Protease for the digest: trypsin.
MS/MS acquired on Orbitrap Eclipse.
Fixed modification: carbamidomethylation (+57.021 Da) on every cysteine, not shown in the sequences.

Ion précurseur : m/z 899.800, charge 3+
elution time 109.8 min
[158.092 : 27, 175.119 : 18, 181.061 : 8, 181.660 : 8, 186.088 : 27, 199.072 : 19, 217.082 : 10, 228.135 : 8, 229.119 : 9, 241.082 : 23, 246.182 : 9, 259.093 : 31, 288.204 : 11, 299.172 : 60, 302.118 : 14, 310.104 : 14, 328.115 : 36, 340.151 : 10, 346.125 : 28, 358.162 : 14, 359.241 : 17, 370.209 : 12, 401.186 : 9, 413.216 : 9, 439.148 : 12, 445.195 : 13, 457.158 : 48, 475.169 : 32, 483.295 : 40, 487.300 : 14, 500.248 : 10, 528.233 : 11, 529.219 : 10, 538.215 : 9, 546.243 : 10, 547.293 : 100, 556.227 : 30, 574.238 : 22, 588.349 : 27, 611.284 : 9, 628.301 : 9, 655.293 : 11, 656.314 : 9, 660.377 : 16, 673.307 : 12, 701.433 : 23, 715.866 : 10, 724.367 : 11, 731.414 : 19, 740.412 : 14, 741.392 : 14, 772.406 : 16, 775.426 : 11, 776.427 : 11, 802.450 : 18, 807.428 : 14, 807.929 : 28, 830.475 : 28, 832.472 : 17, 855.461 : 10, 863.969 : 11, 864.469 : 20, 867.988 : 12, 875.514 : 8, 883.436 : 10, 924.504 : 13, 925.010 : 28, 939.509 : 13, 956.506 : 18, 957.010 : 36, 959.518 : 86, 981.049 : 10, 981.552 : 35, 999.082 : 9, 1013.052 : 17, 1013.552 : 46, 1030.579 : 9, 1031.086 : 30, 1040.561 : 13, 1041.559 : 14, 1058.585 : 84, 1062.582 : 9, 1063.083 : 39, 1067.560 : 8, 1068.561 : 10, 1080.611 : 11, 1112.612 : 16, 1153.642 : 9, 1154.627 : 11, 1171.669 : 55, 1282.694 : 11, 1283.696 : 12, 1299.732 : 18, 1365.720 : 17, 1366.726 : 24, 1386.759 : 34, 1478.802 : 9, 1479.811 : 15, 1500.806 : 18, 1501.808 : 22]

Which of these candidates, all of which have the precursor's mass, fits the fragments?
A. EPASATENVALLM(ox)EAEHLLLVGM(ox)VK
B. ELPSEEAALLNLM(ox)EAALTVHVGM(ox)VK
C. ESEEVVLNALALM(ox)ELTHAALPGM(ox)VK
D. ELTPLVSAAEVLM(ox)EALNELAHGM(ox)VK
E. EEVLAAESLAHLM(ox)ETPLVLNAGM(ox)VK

Best fit: C
Matched b and y ions by option: 3 for A, 1 for B, 19 for C, 2 for D and 3 for E.

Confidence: secure
Fragment annotation:
- y(2)+, 246.182
- y(5)+, 547.293
- y(6)+, 660.377
- y(7)+, 731.414
- y(8)+, 802.450
- y(9)+, 939.509
- y(10)+, 1040.561
- y(11)+, 1153.642
- y(12)+, 1282.694
- y(15)++, 807.428
- y(16)++, 863.969
- y(18)++, 956.506
- y(19)++, 1013.052
- y(20)++, 1062.582
- b(2)+, 217.082
- b(3)+, 346.125
- b(4)+, 475.169
- b(5)+, 574.238
- b(6)+, 673.307
- y(5)-CH4SO+, 483.295
- y(9)-CH4SO+, 875.514
- y(13)-CH4SO+, 1365.720
- y(14)-CH4SO+, 1478.802
- y(15)-CH4SO++, 775.426
- y(16)-NH3++, 855.461
- y(18)-CH4SO++, 924.504
- y(19)-CH4SO++, 981.049
- y(20)-CH4SO++, 1030.579
- b(2)-H2O+, 199.072
- b(3)-H2O+, 328.115
- b(4)-H2O+, 457.158
- b(5)-H2O+, 556.227
- b(6)-H2O+, 655.293
- a(5)+, 546.243
- internal-PGM(ox), 302.118
- internal-EEV-H2O, 340.151
- internal-EEV, 358.162
- internal-NALA, 370.209
- internal-PGM(ox)V, 401.186
- internal-SEEV, 445.195
- y(16)++ isotope, 864.469
- y(18)-CH4SO++ isotope, 925.010
- y(18)++ isotope, 957.010
- y(10)+ isotope, 1041.559
- y(12)+ isotope, 1283.696
- y(13)-CH4SO+ isotope, 1366.726
- y(14)-CH4SO+ isotope, 1479.811
Looks chimeric with: NALNSQLVEELTQAIR, 2+, precursor 899.99. Ions: y(1)+ 175.119, b(2)+ 186.088, y(2)+ 288.204, b(3)+ 299.172, y(3)+ 359.241, b(4)+ 413.216, y(4)+ 487.300, b(5)+ 500.248, y(5)+ 588.349, y(6)+ 701.433, b(7)+ 741.392, y(7)+ 830.475, y(8)+ 959.518, y(9)+ 1058.585, y(10)+ 1171.669, y(11)+ 1299.732, y(12)+ 1386.759, y(13)+ 1500.806